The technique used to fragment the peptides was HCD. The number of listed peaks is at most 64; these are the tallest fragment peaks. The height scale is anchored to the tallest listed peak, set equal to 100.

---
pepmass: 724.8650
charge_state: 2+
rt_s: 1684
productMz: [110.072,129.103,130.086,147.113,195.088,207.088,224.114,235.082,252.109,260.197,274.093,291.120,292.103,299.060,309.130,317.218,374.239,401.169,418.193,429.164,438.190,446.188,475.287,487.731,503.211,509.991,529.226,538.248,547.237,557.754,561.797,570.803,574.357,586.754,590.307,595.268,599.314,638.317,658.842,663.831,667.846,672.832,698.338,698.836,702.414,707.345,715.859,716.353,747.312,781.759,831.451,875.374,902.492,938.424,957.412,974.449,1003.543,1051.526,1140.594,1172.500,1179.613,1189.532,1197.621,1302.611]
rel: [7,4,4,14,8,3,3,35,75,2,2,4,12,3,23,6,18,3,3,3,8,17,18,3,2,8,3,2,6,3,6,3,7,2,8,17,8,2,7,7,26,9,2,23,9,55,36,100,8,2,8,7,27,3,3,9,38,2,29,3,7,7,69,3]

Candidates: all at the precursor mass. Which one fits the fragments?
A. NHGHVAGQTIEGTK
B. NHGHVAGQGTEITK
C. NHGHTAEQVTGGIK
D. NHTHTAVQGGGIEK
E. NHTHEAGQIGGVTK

C. Matched fragment ions of the b and y series: 11 for A, 11 for B, 27 for C, 6 for D and 11 for E.

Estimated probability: 99%
Ion assignments: imm(H) at 110.07, y1-H2O at 129.10, y1-NH3 at 130.09, y1 at 147.11, internal-HG at 195.09, a2 at 224.11, b2-NH3 at 235.08, b2 at 252.11, y2 at 260.20, b3-H2O at 291.12, b3-NH3 at 292.10, b3 at 309.13, y3 at 317.22, y4 at 374.24, a4 at 418.19, b4-NH3 at 429.16, b8++ at 438.19, b4 at 446.19, y5 at 475.29, b5-H2O at 529.23, b10++ at 538.25, b5 at 547.24, b11-H2O++ at 557.75, y11-H2O++ at 561.80, y11++ at 570.80, y6 at 574.36, b12-NH3++ at 586.75, y12-H2O++ at 590.31, b12++ at 595.27, y12++ at 599.31, y13-H2O++ at 658.84, y13++ at 667.85, y7 at 702.41, precursor-H2O++ at 715.86, precursor-NH3++ at 716.35, b7 at 747.31, y8 at 831.45, b8 at 875.37, y9 at 902.49, b9-NH3 at 957.41, b9 at 974.45, y10 at 1003.54, y11 at 1140.59, b12-NH3 at 1172.50, y12-H2O at 1179.61, b12 at 1189.53, y12 at 1197.62, b13 at 1302.61